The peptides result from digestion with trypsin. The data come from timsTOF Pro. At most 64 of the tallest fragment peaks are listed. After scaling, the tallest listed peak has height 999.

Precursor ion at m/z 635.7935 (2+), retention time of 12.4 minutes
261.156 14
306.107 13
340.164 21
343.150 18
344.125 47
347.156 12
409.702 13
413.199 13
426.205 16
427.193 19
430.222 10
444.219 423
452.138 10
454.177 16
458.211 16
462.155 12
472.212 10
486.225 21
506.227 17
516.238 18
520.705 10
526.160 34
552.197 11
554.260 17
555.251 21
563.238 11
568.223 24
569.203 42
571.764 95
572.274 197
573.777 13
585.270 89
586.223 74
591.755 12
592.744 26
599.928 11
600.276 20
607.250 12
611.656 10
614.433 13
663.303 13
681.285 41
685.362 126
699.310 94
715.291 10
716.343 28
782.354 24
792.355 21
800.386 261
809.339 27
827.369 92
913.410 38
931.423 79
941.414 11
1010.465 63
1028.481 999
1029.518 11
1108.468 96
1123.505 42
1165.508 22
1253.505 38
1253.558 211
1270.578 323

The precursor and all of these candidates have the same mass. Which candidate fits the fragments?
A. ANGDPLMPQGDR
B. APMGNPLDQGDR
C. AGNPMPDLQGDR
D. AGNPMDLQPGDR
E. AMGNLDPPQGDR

AGNPMDLQPGDR, choice D.

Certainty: 0.99
Peaks accounted for: 1028.481 y9, 444.219 y4, 1270.578 precursor, 800.386 y7, 572.274 y5, 685.362 y6, 571.764 y10++, 699.310 b7, 827.369 b8, 585.270 internal PMDLQ, 931.423 y8, 586.223 b6, 1010.465 y9-H2O, 344.125 internal PMD, 569.203 b6-NH3, 913.410 y8-H2O, 568.223 b6-H2O, 340.164 b4, 555.251 y5-NH3, 600.276 y11++, 427.193 y4-NH3, 506.227 y9-NH3++, 554.260 y5-H2O, 426.205 y4-H2O, 454.177 b5-NH3, 591.755 y11-NH3++